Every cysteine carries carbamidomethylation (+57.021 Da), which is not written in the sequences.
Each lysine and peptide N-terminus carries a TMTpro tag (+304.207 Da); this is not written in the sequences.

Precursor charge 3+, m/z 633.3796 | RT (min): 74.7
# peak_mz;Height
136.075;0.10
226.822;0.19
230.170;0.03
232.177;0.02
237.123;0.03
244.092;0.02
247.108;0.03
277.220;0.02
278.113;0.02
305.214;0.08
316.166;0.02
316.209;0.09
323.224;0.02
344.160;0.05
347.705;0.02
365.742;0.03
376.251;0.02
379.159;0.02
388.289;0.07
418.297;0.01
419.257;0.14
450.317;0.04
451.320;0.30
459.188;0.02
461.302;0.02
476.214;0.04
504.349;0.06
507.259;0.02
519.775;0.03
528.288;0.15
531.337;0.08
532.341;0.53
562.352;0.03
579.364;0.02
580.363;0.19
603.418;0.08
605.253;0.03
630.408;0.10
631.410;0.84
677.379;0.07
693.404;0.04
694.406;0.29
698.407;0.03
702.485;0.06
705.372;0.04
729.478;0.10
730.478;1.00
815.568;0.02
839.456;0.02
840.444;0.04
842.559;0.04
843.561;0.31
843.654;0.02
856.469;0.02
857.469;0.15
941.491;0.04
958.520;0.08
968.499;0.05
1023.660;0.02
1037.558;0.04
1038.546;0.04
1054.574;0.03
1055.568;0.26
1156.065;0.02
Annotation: 451.320 = y1, 580.363 = y2, 694.406 = y3, 347.705 = y3^2, 857.469 = y4, 958.520 = y5, 1055.568 = y6, 528.288 = y6^2, 419.257 = b1, 532.341 = b2, 631.410 = b3, 730.478 = b4, 843.561 = b5, 562.352 = y2-H2O, 677.379 = y3-NH3, 839.456 = y4-H2O, 840.444 = y4-NH3, 941.491 = y5-NH3, 1037.558 = y6-H2O, 1038.546 = y6-NH3, 519.775 = y6-NH3^2, 1023.660 = b7-H2O, 504.349 = a2, 603.418 = a3, 702.485 = a4, 815.568 = a5, 244.092 = internal NE, 278.113 = internal YN, 379.159 = internal TYN, 476.214 = internal PTYN, 605.253 = internal PTYNE, 136.075 = immonium Y, 305.214 = cleaved tag
Assignment: NLVVIPTYNEK
Confidence: 99%
Mods: only the fixed ones | Chemical formula: C75[13C]14H146N16[15N]4O24 | Calculated mass: 1897.1170 Da | Precursor error: -0.0 ppm | Bonds covered: 10 of 10 | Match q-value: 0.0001 | Species: Bdellovibrio bacteriovorus | Order not shown by the fragments: none

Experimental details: The sample originates from Bdellovibrio bacteriovorus HD100. Sample conditions: strain: HD100 and K-12 MG1655; material: cell pellet; genotype: wild type; medium: Ca/HEPES buffer. Digestion was done with trypsin. Instrument used: Orbitrap Fusion Lumos.